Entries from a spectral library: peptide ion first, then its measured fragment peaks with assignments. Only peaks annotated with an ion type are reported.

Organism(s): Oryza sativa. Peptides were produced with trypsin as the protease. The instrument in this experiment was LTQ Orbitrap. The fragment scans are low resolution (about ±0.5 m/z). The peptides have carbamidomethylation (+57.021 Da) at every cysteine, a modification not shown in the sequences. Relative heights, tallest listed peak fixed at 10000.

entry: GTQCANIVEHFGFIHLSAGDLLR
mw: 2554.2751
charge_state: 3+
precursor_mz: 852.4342
mz: [401.3, 573.2, 644.4, 649.8, 722.4, 727.3, 728.3, 731.4, 732.3, 779.0, 788.1, 792.2, 833.6, 844.4, 906.1, 912.8, 947.7, 956.4, 962.7, 981.5, 982.7, 992.0, 1019.7, 1055.3, 1078.2, 1094.7, 1135.1, 1191.2, 1257.6, 1298.6, 1461.6, 1574.8, 1575.6]
intensity: [2722, 2172, 2357, 1174, 1025, 757, 1082, 10000, 2654, 873, 1097, 2625, 1511, 4790, 6821, 5317, 1355, 1802, 3269, 4573, 2145, 1595, 5796, 5723, 5337, 873, 3843, 2324, 863, 943, 1118, 2810, 1089]
ann: ["y3+", "y5+", "y6+", "y12++", "b13-H2O++", "b7-H2O+", "b7-NH3+", "y7+", "y7+ isotope", "b14-H2O++", "b14++", "y14++", "y22+++", "b8+ or y8+", "y16++", "b16++", "b17-H2O++", "b9-NH3+ or b17++", "y17++", "y9+", "y9+ isotope", "b18++", "y18++", "y19++", "b20++", "y10+", "y20++", "b22++", "b11+", "y12+", "b13+", "b14+", "b14+ isotope"]
Probability: 0.99

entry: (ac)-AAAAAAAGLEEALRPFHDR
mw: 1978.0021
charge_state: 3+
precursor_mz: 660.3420
mz: [327.1, 398.0, 420.7, 506.3, 540.1, 635.2, 671.2, 711.2, 720.4, 756.0, 791.4, 827.0, 862.7, 897.9]
intensity: [1575, 1700, 1177, 1126, 1830, 1221, 2407, 1182, 7251, 5972, 7222, 10000, 7559, 1122]
ann: ["b4+", "b5+", "b10++", "y8++", "b7+", "y10++", "y5+", "y12-H2O++", "y12++", "y13++", "y14++", "y15++", "y16++", "y17++"]
Probability: 0.99

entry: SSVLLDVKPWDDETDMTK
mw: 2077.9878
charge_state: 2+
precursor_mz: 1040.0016
mz: [379.3, 482.2, 500.3, 595.4, 597.3, 615.3, 696.3, 706.4, 714.3, 724.4, 725.4, 839.3, 840.5, 847.1, 903.6, 953.1, 954.3, 1140.5, 1219.5, 1237.5, 1238.5, 1240.6, 1241.7, 1347.5, 1355.6, 1356.5, 1365.6, 1366.6, 1464.6, 1465.5, 1484.7, 1561.7, 1579.7, 1580.7, 1585.8, 1692.7, 1831.7]
intensity: [219, 297, 215, 312, 511, 471, 673, 315, 586, 594, 172, 1566, 354, 240, 400, 312, 313, 371, 605, 10000, 3159, 913, 312, 548, 830, 300, 2961, 1011, 2795, 922, 249, 311, 1355, 522, 151, 453, 362]
ann: ["y3+", "b5-H2O+", "b5+", "y5+", "b6-H2O+", "b6+", "b7-H2O+", "y6-H2O+", "b7+", "y6+", "y6+ isotope", "y7+", "y7+ isotope", "y14++", "y15++", "y16++", "y8+", "y9+", "y10-H2O+", "y10+", "y10+ isotope", "b11+", "b11+ isotope", "y11-H2O+", "b12+", "b12+ isotope", "y11+", "y11+ isotope", "y12+", "y12+ isotope", "b13+", "y13-H2O+", "y13+", "y13+ isotope", "b14+", "y14+", "b16+"]
Probability: 0.99

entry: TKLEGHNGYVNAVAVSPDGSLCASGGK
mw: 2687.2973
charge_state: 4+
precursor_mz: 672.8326
mz: [261.2, 348.3, 518.7, 524.9, 547.7, 550.5, 568.2, 579.2, 642.8, 653.4, 692.3, 704.1, 728.0, 777.6, 810.0, 812.0, 820.8, 836.4, 951.4, 990.1, 999.1, 1048.3, 1049.4, 1055.6]
intensity: [551, 528, 3250, 7856, 10000, 659, 2072, 3188, 1046, 801, 3027, 1165, 8301, 9097, 3433, 1744, 9858, 549, 623, 2183, 1305, 4551, 1411, 671]
ann: ["y3+", "y4+", "b15+++", "y11++", "b16+++", "b10++", "y12++", "y6+", "b12++", "y14++", "y7+", "b21+++", "b14++", "b15++", "b24+++", "b16-H2O++", "b16++", "y9+", "y10+", "b20-H2O++", "b20++", "y11+", "y11+ isotope", "b21++"]
Probability: 0.99